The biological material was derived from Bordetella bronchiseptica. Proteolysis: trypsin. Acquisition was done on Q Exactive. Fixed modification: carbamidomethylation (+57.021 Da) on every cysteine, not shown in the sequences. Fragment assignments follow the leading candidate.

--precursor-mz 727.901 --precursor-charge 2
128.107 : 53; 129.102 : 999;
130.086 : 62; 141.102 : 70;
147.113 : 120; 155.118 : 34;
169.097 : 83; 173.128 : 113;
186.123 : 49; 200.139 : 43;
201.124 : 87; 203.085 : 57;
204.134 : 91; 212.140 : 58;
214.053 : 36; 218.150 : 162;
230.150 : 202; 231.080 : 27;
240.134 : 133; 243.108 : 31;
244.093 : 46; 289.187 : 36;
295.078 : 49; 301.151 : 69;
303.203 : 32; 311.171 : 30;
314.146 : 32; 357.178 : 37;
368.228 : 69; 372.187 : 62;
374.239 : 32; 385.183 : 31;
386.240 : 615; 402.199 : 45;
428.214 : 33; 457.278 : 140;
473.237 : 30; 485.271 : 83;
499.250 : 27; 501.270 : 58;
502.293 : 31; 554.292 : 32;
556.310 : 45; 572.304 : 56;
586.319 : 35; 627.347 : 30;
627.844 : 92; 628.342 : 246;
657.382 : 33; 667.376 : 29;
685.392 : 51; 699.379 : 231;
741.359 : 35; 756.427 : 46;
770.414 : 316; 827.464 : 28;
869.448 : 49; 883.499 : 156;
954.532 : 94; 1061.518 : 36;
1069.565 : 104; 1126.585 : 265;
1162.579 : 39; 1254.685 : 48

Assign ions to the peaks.
147.11 y_1, 218.15 y_2, 289.19 y_3, 457.28 y_5, 628.34 y_7, 699.38 y_8, 770.41 y_9, 883.50 y_10, 954.53 y_11, 1126.59 y_13, 1254.69 y_14, 627.84 y_14++, 201.12 b_2, 386.24 b_4, 501.27 b_5, 572.30 b_6, 685.39 b_7, 756.43 b_8, 827.46 b_9, 1069.57 b_12, 129.10 y_1-H2O, 130.09 y_1-NH3, 200.14 y_2-H2O, 368.23 b_4-H2O, 554.29 b_6-H2O, 667.38 b_7-H2O, 173.13 a_2, 141.10 internal AP-CO, 169.10 internal AP, 186.12 internal KG, 212.14 internal TK-H2O, 230.15 internal TK, 240.13 internal APA, 243.11 internal AGN, 244.09 internal GDA, 301.15 internal KGD, 311.17 internal APAA, 314.15 internal AAGN, 357.18 internal GDAL, 372.19 internal KGDA, 402.20 internal TKGD

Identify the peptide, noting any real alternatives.
VTKGDALAAGNAPAAK
Estimated probability: 99%

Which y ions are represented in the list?
y1, y2, y3, y5, y7, y8, y9, y10, y11, y13 and y14.